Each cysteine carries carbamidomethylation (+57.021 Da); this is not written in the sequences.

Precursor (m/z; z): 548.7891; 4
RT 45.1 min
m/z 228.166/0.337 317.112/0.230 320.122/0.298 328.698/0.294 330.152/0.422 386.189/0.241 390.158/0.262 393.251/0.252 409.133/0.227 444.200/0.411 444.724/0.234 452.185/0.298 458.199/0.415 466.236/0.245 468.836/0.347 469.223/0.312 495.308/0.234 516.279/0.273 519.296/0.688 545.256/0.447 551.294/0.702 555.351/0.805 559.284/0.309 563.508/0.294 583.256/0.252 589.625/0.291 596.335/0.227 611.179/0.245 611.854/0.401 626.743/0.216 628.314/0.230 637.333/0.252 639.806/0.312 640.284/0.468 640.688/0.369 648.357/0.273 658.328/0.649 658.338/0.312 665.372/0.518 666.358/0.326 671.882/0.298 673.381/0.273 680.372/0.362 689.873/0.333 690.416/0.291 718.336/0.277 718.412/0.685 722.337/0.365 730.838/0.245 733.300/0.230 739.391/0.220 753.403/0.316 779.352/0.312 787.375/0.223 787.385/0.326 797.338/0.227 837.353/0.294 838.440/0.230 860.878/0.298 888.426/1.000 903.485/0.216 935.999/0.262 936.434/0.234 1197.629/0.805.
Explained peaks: y3 (444.200) | y4 (545.256) | y5 (658.338) | y6 (787.375) | y7 (888.426) | y7(2+) (444.724) | y10 (1197.629) | b5 (555.351) | b6 (718.412) | a6 (690.416)
Sequence: KIVVDYYNPLVTEITHCK (prob. 90%)
Modified residues: only the fixed ones | Intensity explained: 23% | Measured neutral mass: 2191.127 Da | Order not shown by the fragments: K1-D5, Y7-N8, P9-V11, H16-K18

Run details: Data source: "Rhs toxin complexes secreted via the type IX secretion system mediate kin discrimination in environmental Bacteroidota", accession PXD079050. The analysed material came from Chryseobacterium nematophagum. Digestion protease: trypsin. Which instrument? timsTOF HT.